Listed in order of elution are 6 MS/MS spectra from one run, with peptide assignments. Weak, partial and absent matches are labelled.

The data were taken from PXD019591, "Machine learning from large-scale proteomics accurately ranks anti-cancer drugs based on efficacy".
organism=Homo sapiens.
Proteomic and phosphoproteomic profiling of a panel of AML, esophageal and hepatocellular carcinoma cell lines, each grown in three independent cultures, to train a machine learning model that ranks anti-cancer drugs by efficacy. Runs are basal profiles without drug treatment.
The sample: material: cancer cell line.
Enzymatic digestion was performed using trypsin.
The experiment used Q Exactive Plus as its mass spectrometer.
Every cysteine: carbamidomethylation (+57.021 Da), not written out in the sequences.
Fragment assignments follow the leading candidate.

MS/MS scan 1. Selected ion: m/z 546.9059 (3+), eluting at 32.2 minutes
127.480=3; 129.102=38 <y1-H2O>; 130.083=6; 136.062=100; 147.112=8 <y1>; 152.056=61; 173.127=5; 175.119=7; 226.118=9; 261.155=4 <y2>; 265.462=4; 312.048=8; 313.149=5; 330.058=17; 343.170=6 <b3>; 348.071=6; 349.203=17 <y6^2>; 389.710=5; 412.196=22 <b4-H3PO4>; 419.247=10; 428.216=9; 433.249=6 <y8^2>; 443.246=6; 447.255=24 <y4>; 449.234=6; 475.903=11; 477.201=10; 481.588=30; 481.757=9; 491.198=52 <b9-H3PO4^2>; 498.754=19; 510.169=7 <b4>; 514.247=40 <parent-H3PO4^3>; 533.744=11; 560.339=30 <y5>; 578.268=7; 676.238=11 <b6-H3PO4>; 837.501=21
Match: DARS[Phospho]PS[Phospho]PAHIVSNK, probability 0.99
Calculated monoisotopic mass: 1637.6964 Da; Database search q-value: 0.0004

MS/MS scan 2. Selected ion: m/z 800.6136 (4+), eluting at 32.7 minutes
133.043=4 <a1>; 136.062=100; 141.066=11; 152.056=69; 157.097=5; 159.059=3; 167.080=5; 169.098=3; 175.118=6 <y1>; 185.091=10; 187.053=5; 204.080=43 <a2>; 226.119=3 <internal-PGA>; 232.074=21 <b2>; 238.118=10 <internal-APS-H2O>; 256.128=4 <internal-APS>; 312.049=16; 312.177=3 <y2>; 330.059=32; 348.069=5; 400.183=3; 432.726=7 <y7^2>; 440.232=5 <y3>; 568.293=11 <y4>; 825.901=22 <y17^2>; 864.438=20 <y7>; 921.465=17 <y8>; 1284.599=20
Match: CAPSAGS[Phospho]PAAAVGRESPGAAATSSSGPQAQQHR, probability 0.40 / CAPSAGSPAAAVGRES[Phospho]PGAAATSSSGPQAQQHR, probability 0.35 / CAPS[Phospho]AGSPAAAVGRESPGAAATSSSGPQAQQHR, probability 0.10
Too few site-determining ions to place the modification firmly.

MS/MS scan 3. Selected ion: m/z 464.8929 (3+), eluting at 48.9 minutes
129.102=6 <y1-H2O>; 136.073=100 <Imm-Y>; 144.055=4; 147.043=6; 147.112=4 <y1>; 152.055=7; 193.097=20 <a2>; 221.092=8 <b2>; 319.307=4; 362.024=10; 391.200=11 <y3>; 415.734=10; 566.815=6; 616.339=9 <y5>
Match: YGYLS[Phospho]LPKPM[Oxidation]K, probability 0.40 / YGY[Phospho]LSLPKPM[Oxidation]K, probability 0.40 / Y[Phospho]GYLSLPKPM[Oxidation]K, probability 0.05
Too few site-determining ions to place the modification firmly.

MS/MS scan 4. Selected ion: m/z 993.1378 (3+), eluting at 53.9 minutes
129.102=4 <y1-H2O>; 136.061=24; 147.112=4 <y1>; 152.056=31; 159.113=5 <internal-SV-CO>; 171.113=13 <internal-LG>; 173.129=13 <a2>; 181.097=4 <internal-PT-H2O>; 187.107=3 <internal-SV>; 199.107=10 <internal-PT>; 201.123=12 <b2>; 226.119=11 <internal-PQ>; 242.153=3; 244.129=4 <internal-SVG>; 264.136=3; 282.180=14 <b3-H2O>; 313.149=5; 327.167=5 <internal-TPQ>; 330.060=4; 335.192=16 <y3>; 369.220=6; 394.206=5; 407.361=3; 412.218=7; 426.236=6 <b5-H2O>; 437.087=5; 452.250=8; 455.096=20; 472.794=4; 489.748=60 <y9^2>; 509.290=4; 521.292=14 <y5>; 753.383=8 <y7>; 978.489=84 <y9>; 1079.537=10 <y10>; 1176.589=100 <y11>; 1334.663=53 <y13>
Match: LSVGSVTSRPS[Phospho]T[Phospho]PTLGTPTPQTMSVSTK, probability 0.15 / LSVGS[Phospho]VTSRPST[Phospho]PTLGTPTPQTMSVSTK, probability 0.15 / LSVGSVTS[Phospho]RPST[Phospho]PTLGTPTPQTMSVSTK, probability 0.15 / LSVGSVT[Phospho]SRPST[Phospho]PTLGTPTPQTMSVSTK, probability 0.10
Too few site-determining ions to place the modification firmly.

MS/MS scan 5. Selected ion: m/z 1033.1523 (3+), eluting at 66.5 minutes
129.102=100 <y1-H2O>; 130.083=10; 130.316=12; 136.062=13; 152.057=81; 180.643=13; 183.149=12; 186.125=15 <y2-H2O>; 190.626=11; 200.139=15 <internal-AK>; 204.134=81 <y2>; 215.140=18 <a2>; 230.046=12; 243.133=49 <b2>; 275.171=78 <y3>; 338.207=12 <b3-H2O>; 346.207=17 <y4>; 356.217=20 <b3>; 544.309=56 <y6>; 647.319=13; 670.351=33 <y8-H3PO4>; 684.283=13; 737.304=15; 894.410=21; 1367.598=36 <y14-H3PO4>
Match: ELLAKPIGPDDAIDALSSDFTCGS[Phospho]PTAAGK, probability 0.85
Calculated monoisotopic mass: 3096.4363 Da

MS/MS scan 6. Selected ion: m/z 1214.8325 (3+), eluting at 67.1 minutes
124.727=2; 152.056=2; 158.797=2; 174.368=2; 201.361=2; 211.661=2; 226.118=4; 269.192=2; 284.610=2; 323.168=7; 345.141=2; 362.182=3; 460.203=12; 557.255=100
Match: unassigned